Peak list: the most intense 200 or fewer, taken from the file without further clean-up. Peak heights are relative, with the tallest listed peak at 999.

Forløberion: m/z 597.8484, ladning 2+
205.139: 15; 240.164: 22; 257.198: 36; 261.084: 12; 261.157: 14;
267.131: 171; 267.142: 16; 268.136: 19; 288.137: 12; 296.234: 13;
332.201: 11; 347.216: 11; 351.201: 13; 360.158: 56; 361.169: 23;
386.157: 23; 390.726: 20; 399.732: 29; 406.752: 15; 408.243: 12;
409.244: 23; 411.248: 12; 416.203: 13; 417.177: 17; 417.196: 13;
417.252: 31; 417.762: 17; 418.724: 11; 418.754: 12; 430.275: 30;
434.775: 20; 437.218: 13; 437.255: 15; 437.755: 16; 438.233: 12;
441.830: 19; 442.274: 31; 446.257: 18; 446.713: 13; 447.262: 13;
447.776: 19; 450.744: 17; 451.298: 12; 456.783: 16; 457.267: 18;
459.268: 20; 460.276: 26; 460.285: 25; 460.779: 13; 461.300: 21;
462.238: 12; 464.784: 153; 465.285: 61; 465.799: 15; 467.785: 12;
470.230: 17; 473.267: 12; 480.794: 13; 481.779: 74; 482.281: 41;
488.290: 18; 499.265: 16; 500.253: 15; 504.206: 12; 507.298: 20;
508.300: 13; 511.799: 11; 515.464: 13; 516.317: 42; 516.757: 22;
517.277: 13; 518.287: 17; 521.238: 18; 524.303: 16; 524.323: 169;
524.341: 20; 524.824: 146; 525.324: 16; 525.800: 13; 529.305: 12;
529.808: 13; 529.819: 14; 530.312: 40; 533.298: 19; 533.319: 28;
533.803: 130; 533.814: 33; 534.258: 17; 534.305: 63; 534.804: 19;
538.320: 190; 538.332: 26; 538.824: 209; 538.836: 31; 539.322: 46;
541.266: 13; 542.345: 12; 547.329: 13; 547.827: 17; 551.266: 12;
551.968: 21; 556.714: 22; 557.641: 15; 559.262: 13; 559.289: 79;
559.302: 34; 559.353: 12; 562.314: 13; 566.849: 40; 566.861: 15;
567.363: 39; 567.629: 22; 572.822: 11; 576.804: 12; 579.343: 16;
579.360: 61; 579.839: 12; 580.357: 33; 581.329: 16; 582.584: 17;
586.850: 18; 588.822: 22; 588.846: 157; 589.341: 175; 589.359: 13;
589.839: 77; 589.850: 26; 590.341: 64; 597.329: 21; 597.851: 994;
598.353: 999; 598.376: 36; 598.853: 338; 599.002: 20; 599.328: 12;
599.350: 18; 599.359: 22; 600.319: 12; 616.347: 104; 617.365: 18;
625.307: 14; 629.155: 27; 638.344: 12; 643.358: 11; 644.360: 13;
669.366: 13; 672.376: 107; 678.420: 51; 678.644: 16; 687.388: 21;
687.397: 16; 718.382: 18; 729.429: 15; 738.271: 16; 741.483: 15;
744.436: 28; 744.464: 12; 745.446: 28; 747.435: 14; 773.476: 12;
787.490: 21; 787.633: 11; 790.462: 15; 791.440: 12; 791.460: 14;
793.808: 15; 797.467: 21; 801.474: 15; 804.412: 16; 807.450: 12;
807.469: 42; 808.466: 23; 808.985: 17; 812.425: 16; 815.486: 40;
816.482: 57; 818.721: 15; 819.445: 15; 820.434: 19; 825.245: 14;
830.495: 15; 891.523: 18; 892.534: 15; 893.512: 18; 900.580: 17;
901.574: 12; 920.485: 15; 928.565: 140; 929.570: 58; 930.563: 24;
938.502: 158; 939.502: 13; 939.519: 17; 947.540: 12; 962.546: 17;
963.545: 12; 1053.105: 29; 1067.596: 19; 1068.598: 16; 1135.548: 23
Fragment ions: b2 257.20; int IF 261.16; y2 267.13; y2 isotope 268.14; int MEV 360.16; b7-NH3^2 399.73; b7^2 408.24; b8^2 464.78; b8^2 isotope 465.29; b4-H2O 499.27; b4-NH3 500.25; b4 517.28; b9-H2O^2 529.31; b9-NH3^2 529.81; y9^2 533.80; y9^2 isotope 534.31; y9^2 2nd isotope 534.80; b9^2 538.32; b9^2 isotope 538.82; b9^2 2nd isotope 539.32; y5-NH3 562.31; y5 579.34; precursor-H2O^2 588.85; precursor-NH3^2 589.34; precursor-NH3^2 isotope 589.84; precursor-NH3^2 2nd isotope 590.34; precursor^2 597.85; precursor^2 isotope 598.35; precursor^2 2nd isotope 598.85; precursor^2 3rd isotope 599.35; b5 616.35; y6 678.42; b6 744.44; a7 787.49; b7-H2O 797.47; y7 807.47; y7 isotope 808.47; b7 815.49; y8-H2O 920.49; b8 928.57; b8 isotope 929.57; y8 938.50; y8 isotope 939.50
Candidates, best first:
- KKMEVKAIFT [high, 99%]
Modifications: none
Formula: C55H95N13O14S
Cleavages seen: 9 of 9
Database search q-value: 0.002
Protein match: 2',3'-cyclic-nucleotide 3'-phosphodiesterase (Cnp, P16330)
Protein positions: 385-394
Precursor neutral mass: 1193.682 Da
Residues the ladder does not order: none

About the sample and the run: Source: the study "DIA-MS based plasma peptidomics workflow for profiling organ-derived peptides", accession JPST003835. Sample organism: Mus musculus. Sample conditions: material: cerebellum; extract: endogenous peptide extract. The peptides went into the measurement without being digested by a protease. Spectra were acquired on timsTOF HT.